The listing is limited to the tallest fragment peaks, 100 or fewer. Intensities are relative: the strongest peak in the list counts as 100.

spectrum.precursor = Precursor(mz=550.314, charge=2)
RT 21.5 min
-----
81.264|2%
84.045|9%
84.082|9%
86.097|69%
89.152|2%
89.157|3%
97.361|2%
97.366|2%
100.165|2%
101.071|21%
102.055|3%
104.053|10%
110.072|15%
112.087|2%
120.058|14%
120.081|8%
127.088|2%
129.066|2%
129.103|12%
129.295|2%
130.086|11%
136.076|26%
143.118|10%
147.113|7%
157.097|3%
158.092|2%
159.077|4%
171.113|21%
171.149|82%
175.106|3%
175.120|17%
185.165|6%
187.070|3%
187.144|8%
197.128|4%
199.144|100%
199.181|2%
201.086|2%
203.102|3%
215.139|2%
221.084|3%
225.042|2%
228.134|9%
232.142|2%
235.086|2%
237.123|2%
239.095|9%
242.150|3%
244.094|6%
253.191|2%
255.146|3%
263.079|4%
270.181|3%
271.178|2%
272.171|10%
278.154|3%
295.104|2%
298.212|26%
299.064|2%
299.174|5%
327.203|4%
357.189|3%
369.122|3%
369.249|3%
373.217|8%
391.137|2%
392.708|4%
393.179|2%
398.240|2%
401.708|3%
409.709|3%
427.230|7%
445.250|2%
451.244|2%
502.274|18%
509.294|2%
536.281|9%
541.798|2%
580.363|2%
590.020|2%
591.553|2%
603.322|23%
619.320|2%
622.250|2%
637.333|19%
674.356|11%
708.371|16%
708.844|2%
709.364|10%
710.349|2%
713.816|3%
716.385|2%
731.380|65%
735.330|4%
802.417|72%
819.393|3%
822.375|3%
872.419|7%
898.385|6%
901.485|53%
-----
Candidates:
* VVVAGATGNVGR [0.99]
Matched intensity: 59% | Bonds covered: 9 of 11 | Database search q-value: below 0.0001 | Organism: Paracoccus denitrificans | Observed mass: 1098.613 Da
Peaks accounted for:
199.144: b2
171.149: a2
802.417: y9
731.380: y8
901.485: y10
298.212: b3
603.322: y6
171.113: int VA
101.071: int AG-CO
502.274: y5
175.120: y1
129.103: int VG-CO
674.356: y7
143.118: int VA-CO
228.134: int VAG
299.174: int VAGA
327.203: int VVAG
159.077: int TG
392.708: y9-H2O(2+)
401.708: y9(2+)
369.249: b4
270.181: int VVA
157.097: int VG
357.189: y8-H2O(2+)
451.244: y10(2+)
445.250: y4
129.066: int AG
158.092: y1-NH3
232.142: y2
112.087: R-NH3 immonium
541.798: parent-NH3(2+)

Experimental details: Source species: Paracoccus denitrificans SD1. Experimental condition: material: cells. Proteolysis was carried out with trypsin. Instrument: Orbitrap Exploris 480; fragmentation: HCD.